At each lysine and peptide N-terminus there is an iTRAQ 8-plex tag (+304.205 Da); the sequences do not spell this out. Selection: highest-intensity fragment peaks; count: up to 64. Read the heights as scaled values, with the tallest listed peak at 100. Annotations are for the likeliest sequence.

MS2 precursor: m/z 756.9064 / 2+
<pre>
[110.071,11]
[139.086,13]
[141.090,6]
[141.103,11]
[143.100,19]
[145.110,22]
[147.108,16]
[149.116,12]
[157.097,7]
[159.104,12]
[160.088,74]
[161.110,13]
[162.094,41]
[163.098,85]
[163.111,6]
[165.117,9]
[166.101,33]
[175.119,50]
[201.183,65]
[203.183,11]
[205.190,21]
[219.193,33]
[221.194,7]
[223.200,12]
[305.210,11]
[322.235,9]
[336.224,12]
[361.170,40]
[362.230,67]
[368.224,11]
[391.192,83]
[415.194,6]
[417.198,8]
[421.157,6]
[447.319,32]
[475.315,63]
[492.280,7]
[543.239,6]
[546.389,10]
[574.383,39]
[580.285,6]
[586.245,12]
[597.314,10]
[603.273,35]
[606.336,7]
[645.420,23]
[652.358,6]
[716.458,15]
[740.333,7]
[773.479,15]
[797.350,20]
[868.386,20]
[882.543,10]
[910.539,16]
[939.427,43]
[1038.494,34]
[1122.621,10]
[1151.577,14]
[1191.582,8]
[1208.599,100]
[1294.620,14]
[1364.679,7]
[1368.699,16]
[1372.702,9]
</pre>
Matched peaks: 110.071 -> immonium H | 175.119 -> y1 | 305.210 -> cleaved tag | 362.230 -> b1 | 391.192 -> y3 | 447.319 -> a2 | 475.315 -> b2 | 546.389 -> a3 | 574.383 -> b3 | 586.245 -> y5-17 | 603.273 -> y5 | 645.420 -> b4 | 716.458 -> b5 | 740.333 -> y6 | 773.479 -> b6 | 797.350 -> y7 | 868.386 -> y8 | 882.543 -> a7 | 910.539 -> b7 | 939.427 -> y9 | 1038.494 -> y10 | 1122.621 -> b9 | 1151.577 -> y11
ID: GLVAAGHPDSER
P(correct): 0.99
Calculated monoisotopic mass: 1511.7999 Da; Explained intensity: 44%; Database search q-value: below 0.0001; Source protein: Spectrin beta chain (A0A3Q1EEU2); Observed mass: 1511.798 Da; Order not fixed by the main ion series: P8-D9, S10-E11

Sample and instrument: Origin (species): Acanthochromis polyacanthus. Conditions of this sample: material: whole brain; time: juvenile, 5 weeks old; extract: protein, tryptic peptides, SCX fractionated; mixed channels: control and elevated CO2 (short-term, long-term, inter-generational) for sensitive and tolerant parental phenotypes. Digestion protease: trypsin. Data acquired on Q Exactive HF.